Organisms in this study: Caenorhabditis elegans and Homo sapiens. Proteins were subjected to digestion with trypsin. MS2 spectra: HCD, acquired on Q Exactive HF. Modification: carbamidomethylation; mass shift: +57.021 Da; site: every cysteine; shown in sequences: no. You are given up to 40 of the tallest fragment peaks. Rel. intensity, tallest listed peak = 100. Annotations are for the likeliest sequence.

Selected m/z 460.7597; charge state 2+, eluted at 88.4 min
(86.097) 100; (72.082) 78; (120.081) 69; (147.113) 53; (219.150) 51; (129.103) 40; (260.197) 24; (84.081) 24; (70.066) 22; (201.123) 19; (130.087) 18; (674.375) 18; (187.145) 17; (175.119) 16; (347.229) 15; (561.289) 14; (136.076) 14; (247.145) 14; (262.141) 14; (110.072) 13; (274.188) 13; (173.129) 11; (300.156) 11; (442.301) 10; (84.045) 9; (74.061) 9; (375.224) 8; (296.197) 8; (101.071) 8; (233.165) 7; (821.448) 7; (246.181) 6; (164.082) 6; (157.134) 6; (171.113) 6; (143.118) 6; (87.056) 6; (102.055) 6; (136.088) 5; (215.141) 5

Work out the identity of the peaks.
147.11,y1 +K
262.14,y2 +D
375.22,y3 +L
561.29,y5 +GE
674.38,y6 +L
821.45,y7 +F
247.15,b2 +VF
129.10,y1-H2O
130.09,y1-NH3
219.15,a2
143.12,internal-LG-CO
171.11,internal-LG
300.16,internal-LGE
72.08,immonium V
84.05,immonium E-H2O
84.08,immonium K-NH3
86.10,immonium L/I
102.06,immonium E
120.08,immonium F

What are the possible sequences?
VFLGELDK (99%)

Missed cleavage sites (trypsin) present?
No.

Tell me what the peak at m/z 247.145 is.
mz=247.145; ion=b2; description=the first 2 residues (VF), charge 1+

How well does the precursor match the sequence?
+3.7 ppm, based on a calculated m/z of 460.7580.